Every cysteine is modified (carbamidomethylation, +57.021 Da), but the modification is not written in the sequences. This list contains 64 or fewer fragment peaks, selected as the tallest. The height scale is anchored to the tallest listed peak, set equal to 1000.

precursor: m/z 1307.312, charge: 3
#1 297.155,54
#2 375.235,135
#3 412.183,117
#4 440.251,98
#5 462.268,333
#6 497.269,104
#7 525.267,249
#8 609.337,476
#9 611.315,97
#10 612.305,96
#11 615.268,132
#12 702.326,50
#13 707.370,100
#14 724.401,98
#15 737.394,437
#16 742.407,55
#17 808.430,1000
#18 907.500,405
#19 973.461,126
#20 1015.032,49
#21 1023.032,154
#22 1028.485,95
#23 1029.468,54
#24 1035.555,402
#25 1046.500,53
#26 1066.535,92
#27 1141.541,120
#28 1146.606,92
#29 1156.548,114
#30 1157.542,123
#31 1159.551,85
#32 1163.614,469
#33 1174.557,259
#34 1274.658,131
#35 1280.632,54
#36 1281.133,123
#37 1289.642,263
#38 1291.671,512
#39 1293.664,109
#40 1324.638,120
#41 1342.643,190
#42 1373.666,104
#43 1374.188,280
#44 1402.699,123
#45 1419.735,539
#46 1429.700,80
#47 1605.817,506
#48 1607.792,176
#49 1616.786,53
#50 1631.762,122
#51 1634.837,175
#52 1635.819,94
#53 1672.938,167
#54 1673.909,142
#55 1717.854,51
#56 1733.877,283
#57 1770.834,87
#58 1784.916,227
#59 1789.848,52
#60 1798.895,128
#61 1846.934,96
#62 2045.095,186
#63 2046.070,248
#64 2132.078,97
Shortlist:
- QSVNISLSGCQPAPEGYSPTLQWQQQQVAQFSTVR	firm, 99%
Molecular formula: C170H263N49O56S
Monoisotopic mass: 3918.8959 Da
Intensity explained: 74%
Bond coverage: 19 of 34
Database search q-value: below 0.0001
Protein match: Gem-associated protein 2 (GEMIN2, O14893)
Location: 80-114
Taxon: Homo sapiens
Matched peaks:
#1 297.155,54 <b3-18>
#2 375.235,135 <y3>
#3 412.183,117 <b4-17>
#4 440.251,98 <internal-PTLQ>
#5 462.268,333 <y4>
#6 497.269,104 <?>
#7 525.267,249 <b5-17>
#8 609.337,476 <y5>
#9 611.315,97 <b6-18>
#10 612.305,96 <b6-17>
#11 615.268,132 <?>
#12 702.326,50 <?>
#13 707.370,100 <?>
#14 724.401,98 <b7-18>
#15 737.394,437 <y6>
#16 742.407,55 <b7>
#17 808.430,1000 <y7>
#18 907.500,405 <y8>
#19 973.461,126 <?>
#20 1015.032,49 <?>
#21 1023.032,154 <y17^2>
#22 1028.485,95 <b10-18>
#23 1029.468,54 <b10-17>
#24 1035.555,402 <y9>
#25 1046.500,53 <b10>
#26 1066.535,92 <y18^2>
#27 1141.541,120 <?>
#28 1146.606,92 <y10-17>
#29 1156.548,114 <b11-18>
#30 1157.542,123 <b11-17>
#31 1159.551,85 <?>
#32 1163.614,469 <y10>
#33 1174.557,259 <b11>
#34 1274.658,131 <y11-17>
#35 1280.632,54 <y22-18^2>
#36 1281.133,123 <y22-17^2>
#37 1289.642,263 <y22^2>
#38 1291.671,512 <y11>
#39 1293.664,109 <?>
#40 1324.638,120 <b13-18>
#41 1342.643,190 <b13>
#42 1373.666,104 <y24^2>
#43 1374.188,280 <?>
#44 1402.699,123 <y12-17>
#45 1419.735,539 <y12>
#46 1429.700,80 <?>
#47 1605.817,506 <y13>
#48 1607.792,176 <?>
#49 1616.786,53 <?>
#50 1631.762,122 <?>
#51 1634.837,175 <?>
#52 1635.819,94 <?>
#53 1672.938,167 <?>
#54 1673.909,142 <?>
#55 1717.854,51 <?>
#56 1733.877,283 <y14>
#57 1770.834,87 <b17-18>
#58 1784.916,227 <?>
#59 1789.848,52 <?>
#60 1798.895,128 <?>
#61 1846.934,96 <y15>
#62 2045.095,186 <?>
#63 2046.070,248 <?>
#64 2132.078,97 <y18>

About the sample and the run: Origin (species): Homo sapiens. Conditions of this sample: strain: HEK293T; material: cells; treatment: paclitaxel (mitotic arrest); time: mitosis; medium: DMEM with 10% fetal bovine serum; extract: anti-FLAG immunoprecipitation, in-gel digest. Enzymatic digestion was performed using trypsin. How were the spectra acquired? On Q Exactive HF, using HCD.